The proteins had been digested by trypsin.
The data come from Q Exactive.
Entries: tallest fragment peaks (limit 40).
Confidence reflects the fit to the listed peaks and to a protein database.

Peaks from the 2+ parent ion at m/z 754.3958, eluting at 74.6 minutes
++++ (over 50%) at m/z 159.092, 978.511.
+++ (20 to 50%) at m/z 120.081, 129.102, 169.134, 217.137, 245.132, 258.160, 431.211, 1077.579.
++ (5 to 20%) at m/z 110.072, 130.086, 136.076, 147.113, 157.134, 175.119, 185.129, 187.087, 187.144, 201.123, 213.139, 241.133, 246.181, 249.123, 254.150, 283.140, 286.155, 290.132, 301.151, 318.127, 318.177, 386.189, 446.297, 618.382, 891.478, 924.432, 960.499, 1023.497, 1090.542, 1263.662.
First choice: IMWVSGTDATSIVK (confidence 0.99)
Modified residues: none
Elemental formula: C67H110N16O21S
Theoretical neutral mass: 1506.7752 Da
Matched intensity: 69%
Precursor neutral mass: 1506.777 Da
Residues whose order the peaks leave open: I1-M2, G6-D8, A9-T10, S11-I12
Ion assignments:
129.102	y1-H2O
130.086	y1-NH3
147.113	y1
159.092	immonium W
201.123	internal SI
217.137	a2
245.132	b2
246.181	y2
258.160	internal WV-CO
286.155	internal WV
290.132	internal MW-CO
318.127	internal MW
431.211	b3
446.297	y4
618.382	y6
891.478	y9
960.499	y10-H2O
978.511	y10
1077.579	y11
1263.662	y12